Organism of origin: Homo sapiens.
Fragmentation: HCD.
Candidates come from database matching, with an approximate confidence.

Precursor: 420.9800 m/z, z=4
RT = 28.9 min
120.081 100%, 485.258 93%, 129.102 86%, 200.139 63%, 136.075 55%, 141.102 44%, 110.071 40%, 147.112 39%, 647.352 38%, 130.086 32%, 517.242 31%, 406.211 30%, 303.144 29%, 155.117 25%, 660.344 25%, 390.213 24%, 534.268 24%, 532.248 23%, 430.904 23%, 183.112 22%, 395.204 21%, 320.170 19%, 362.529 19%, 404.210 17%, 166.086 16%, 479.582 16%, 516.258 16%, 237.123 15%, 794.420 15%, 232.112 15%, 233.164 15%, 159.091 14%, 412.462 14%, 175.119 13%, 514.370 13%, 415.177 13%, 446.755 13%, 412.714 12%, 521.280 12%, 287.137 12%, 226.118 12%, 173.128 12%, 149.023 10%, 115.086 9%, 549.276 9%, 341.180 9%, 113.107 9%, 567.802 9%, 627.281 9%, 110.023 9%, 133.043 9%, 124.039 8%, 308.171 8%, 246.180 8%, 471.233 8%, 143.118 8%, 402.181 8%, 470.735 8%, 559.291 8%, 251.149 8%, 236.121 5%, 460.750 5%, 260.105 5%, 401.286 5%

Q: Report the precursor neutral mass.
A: Applying (m/z − 1.00728) × 4 yields 1679.891 Da.

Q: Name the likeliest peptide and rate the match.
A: {"NIYRPDKFLQC[+57.0215]VK": "99%"}

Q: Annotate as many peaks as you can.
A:
- 120.081: imm. F
- 485.258: y11+++
- 129.102: y1-H2O+
- 200.139: a2+
- 136.075: imm. Y
- 147.112: y1+
- 647.352: y5+
- 130.086: y1-NH3+
- 517.242: y4-NH3+
- 406.211: y3+
- 534.268: y4+
- 532.248: internal YRPD
- 430.904: y10+++
- 320.170: internal YR
- 516.258: y4-H2O+
- 794.420: y6+
- 232.112: internal C[+57.0215]V-CO
- 341.180: internal PDK
- 567.802: y9++
- 133.043: imm. C(cam)
- 246.180: y2+
- 402.181: internal LQC[+57.0215]
- 559.291: y9-NH3++
- 260.105: internal C[+57.0215]V

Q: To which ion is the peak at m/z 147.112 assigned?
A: The m/z 147.112 peak is y1+, meaning the last residue (K), charge 1+.

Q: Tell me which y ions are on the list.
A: y1, y2, y3, y4, y5, y6, y9, y10 and y11.